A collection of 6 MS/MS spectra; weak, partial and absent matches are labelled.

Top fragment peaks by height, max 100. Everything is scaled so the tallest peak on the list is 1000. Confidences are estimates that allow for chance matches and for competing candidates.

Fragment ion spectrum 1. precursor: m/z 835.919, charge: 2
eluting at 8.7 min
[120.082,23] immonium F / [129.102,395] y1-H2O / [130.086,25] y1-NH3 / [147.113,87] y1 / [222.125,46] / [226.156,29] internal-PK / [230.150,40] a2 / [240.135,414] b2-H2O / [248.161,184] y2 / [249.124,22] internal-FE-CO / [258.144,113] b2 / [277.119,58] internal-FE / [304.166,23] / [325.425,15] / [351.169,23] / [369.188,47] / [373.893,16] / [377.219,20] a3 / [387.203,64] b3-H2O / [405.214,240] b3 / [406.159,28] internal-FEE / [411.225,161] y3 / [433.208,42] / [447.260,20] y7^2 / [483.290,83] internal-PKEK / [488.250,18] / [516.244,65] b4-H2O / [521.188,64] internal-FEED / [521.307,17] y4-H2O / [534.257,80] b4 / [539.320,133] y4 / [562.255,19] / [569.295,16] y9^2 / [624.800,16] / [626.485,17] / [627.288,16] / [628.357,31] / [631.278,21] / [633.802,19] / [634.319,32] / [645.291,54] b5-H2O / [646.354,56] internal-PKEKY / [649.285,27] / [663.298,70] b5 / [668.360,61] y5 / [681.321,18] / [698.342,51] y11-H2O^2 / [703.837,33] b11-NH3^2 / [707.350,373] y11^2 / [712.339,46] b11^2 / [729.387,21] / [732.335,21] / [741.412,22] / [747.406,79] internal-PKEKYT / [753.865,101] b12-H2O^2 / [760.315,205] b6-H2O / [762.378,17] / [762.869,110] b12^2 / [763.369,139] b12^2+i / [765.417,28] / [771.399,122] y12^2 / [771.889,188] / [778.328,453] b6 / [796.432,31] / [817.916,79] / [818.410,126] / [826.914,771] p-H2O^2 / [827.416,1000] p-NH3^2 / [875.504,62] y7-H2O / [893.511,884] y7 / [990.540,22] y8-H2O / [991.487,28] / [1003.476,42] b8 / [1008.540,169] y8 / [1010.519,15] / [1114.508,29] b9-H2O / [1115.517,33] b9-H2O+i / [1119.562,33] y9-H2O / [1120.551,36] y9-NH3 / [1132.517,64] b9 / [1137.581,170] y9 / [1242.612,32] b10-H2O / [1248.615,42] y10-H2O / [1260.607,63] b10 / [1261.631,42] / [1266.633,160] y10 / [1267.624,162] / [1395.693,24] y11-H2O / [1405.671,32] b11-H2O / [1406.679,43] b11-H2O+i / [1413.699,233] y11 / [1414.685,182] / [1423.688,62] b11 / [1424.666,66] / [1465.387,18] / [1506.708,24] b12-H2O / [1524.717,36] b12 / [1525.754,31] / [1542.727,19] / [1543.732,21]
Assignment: EKFEEDPKEKYTK
Reliability: 99%
Theoretical neutral mass: 1669.8199 Da
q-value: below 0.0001
Species: Methanococcus maripaludis

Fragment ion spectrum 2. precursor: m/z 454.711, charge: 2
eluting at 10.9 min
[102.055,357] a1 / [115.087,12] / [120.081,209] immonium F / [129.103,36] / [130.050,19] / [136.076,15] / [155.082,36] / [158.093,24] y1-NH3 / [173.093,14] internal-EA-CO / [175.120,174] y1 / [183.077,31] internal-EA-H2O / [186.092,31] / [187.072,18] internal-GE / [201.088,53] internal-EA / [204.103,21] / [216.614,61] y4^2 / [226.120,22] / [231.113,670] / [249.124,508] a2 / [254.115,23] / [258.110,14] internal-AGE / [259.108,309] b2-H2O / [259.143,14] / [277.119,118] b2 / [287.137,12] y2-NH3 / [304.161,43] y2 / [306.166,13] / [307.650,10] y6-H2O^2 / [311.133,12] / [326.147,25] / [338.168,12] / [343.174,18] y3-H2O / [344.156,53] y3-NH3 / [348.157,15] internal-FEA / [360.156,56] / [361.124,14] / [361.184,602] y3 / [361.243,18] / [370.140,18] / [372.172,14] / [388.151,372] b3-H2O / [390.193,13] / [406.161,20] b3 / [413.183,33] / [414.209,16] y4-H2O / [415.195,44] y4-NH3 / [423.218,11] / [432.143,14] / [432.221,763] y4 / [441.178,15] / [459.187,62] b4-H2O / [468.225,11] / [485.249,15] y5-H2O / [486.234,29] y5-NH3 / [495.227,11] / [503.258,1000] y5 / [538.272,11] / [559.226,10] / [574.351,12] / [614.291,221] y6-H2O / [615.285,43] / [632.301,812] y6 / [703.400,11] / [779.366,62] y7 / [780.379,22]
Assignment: EFEAAGER
Reliability: 99%
Theoretical neutral mass: 907.4036 Da
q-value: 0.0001
Species: Methanococcus maripaludis

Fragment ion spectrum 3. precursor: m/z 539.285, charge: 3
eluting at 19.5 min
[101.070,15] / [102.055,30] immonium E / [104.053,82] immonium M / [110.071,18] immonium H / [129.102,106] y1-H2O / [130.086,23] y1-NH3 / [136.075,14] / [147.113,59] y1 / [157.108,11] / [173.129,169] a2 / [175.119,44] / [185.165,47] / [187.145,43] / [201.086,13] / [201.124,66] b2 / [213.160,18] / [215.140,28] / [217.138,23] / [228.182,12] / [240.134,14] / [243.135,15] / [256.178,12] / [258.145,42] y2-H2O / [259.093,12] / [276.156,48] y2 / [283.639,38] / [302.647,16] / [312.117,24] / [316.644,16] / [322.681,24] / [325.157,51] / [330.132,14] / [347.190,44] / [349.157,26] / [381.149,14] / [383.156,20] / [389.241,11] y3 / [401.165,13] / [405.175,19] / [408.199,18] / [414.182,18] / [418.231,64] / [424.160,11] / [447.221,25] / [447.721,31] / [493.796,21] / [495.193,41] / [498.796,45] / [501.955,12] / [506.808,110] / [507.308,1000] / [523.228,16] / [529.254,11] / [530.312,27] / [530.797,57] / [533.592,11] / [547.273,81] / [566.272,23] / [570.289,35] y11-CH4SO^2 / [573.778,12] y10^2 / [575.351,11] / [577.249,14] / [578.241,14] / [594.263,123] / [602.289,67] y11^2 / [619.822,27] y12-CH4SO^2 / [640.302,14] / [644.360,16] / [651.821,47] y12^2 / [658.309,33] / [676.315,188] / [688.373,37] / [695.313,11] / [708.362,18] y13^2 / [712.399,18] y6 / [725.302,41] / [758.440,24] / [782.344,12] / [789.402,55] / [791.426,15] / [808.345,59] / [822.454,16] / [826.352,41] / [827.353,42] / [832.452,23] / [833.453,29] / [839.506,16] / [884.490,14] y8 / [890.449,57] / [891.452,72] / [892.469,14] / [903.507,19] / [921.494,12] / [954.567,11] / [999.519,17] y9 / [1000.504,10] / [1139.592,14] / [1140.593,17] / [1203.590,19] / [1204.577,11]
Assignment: TVIVGM[Oxidation]DTAHSVLEK
Reliability: 99%
Theoretical neutral mass: 1614.8287 Da
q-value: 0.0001
Species: Methanococcus maripaludis
Further peaks fit a co-eluting peptide: ADGHNVMTIEEAAEK (3+), giving 381.149 (b4); 418.231 (y4); 495.193 (b5); 547.273 (y5); 594.263 (b6); 676.315 (y6); 725.302 (b7); 789.402 (y7); 826.352 (b8); 890.449 (y8)

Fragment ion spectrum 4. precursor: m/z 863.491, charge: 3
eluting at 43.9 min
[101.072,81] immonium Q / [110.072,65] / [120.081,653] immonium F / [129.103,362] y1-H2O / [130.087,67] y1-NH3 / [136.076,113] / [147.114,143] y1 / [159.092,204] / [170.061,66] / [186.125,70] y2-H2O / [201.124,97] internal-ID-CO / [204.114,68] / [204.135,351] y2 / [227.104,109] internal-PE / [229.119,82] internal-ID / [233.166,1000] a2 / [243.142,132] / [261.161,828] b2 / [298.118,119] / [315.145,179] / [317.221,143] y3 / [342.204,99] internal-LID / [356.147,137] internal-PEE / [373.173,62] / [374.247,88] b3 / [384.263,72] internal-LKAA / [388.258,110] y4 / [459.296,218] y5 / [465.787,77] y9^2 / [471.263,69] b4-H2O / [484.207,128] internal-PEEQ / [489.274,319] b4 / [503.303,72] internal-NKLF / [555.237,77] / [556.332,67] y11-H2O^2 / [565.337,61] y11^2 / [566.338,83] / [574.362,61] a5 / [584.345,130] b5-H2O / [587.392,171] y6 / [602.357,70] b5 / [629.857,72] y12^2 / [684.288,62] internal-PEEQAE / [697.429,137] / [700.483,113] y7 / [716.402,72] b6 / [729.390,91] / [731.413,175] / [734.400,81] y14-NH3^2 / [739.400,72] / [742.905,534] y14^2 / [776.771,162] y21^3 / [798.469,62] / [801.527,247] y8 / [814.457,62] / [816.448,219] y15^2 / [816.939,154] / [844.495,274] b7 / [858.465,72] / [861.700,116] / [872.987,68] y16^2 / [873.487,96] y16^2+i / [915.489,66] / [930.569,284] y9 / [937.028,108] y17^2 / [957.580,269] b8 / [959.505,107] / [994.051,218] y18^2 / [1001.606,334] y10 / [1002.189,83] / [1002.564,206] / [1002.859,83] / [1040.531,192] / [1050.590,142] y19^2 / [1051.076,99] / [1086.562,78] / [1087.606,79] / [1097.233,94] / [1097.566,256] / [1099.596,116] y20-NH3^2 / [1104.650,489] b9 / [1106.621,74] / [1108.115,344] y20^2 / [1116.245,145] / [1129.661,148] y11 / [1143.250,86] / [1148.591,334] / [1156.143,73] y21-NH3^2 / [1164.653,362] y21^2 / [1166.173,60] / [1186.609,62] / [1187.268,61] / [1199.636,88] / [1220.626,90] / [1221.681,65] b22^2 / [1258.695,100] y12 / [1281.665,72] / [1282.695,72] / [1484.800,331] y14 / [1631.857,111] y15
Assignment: FLIDINKLFPEEQAETLKAAIGK
Reliability: 50%
Lower-ranked matches: FLIDINKLFPEEQAETIKAAIGK (50%)

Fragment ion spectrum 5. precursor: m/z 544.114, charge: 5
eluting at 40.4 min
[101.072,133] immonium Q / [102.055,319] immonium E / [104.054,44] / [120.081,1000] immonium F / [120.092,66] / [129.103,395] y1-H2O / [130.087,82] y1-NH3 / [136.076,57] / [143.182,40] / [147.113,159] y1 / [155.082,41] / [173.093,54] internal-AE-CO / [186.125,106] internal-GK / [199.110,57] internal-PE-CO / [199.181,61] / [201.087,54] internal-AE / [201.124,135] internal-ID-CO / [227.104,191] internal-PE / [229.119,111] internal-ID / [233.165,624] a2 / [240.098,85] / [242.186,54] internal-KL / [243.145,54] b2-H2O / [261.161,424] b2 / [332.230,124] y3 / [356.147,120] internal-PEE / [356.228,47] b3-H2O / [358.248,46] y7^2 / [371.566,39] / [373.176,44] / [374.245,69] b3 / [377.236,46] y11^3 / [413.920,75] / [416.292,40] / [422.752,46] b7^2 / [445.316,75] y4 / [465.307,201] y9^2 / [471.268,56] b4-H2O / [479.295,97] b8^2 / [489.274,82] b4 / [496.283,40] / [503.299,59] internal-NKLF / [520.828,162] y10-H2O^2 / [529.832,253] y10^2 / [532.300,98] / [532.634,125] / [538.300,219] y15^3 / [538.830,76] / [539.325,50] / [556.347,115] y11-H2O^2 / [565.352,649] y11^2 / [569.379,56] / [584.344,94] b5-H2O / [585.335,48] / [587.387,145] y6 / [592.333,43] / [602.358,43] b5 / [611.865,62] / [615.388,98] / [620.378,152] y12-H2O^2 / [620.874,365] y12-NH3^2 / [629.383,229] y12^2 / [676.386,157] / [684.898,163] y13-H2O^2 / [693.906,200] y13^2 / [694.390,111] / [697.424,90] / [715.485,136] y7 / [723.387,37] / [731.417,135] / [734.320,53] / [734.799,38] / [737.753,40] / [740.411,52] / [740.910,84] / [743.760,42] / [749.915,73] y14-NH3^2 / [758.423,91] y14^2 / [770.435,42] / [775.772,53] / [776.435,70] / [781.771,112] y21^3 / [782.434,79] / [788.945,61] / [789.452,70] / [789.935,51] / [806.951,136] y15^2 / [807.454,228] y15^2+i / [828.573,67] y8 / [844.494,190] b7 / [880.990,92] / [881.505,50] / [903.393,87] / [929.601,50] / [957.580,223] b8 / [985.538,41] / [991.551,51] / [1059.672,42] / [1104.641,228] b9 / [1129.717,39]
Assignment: FLIDINKLFPEEQAETLKAAIGKK
Reliability: 50%
Lower-ranked matches: FLIDINKLFPEEQAETIKAAIGKK (50%)

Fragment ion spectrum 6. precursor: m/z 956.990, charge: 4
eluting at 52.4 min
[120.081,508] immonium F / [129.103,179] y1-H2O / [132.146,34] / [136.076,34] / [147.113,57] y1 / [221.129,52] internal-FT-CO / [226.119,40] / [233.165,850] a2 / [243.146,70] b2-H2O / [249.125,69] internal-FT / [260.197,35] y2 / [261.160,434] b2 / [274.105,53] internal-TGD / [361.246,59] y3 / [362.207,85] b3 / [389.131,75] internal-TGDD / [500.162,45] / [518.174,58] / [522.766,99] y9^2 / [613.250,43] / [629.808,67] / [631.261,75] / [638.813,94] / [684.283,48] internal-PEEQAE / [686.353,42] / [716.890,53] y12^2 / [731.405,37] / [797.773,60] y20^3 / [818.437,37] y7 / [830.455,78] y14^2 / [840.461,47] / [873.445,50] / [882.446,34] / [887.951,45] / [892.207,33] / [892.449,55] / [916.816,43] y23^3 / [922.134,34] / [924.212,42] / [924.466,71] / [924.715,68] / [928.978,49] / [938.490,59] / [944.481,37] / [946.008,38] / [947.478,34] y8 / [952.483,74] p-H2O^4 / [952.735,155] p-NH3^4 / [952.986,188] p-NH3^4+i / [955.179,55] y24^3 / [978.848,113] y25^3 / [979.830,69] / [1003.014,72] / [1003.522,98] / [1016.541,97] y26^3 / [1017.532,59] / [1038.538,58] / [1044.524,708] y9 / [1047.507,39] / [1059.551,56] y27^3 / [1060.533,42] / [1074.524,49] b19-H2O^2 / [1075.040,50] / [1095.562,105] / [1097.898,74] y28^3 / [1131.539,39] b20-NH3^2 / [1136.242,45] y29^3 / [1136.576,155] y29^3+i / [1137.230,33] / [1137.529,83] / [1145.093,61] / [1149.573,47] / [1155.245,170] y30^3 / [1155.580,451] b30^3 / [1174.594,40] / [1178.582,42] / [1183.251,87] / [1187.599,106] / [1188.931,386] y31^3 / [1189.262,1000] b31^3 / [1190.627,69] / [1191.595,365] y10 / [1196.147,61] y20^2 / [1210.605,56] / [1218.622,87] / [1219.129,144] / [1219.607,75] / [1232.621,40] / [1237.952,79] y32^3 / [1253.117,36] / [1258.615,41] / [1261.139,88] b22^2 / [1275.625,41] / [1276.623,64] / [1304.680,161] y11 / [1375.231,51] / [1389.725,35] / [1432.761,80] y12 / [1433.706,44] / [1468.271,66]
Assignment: IFTGDDELADELDSRFLIDINKLFPEEQAETLK
Reliability: 50%
Lower-ranked matches: IFTGDDELADELDSRFLIDINKLFPEEQAETIK (50%)

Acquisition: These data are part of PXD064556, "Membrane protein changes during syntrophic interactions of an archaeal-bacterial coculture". Species in the dataset: Nitratidesulfovibrio vulgaris str. Hildenborough and Methanococcus maripaludis S2. Protease used: trypsin. Mass spectrometer Orbitrap Exploris 480, fragmentation HCD.